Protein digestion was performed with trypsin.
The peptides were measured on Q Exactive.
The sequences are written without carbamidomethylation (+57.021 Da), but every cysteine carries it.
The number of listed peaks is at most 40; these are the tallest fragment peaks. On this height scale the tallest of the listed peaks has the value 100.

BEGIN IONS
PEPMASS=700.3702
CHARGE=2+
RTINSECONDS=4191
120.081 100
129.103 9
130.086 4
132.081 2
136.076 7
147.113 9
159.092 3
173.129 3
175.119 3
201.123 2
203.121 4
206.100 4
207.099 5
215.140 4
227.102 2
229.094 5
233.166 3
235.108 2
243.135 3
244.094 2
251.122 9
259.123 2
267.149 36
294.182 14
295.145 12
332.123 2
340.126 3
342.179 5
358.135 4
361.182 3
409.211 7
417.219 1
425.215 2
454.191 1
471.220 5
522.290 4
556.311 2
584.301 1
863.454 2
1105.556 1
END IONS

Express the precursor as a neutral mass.
1398.726 Da = 2 × (m/z − 1.00728).

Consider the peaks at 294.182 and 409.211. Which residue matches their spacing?
Taking the difference yields 115.029, in agreement with aspartate (D), residue mass 115.027.

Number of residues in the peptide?
Length: 11 residues.

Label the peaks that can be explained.
120.081 immonium F
129.103 y1-H2O
130.086 y1-NH3
147.113 y1
215.140 internal LE-CO
229.094 internal NN
243.135 internal LE
244.094 internal EN
267.149 a2
294.182 y2
295.145 b2
340.126 internal ENN-H2O
342.179 internal NNL
358.135 internal ENN
409.211 y3
471.220 internal LENN
522.290 y4
863.454 y7

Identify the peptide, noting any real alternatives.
{"FFLENNLIDFK": "99%"}

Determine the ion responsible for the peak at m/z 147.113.
The annotation at m/z 147.113 is y1, which stands for the last residue (K), charge 1+.

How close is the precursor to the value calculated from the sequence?
With a calculated m/z of 700.3665, the error comes to +5.4 ppm.

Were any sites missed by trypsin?
None.

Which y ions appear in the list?
y1, y2, y3, y4 and y7.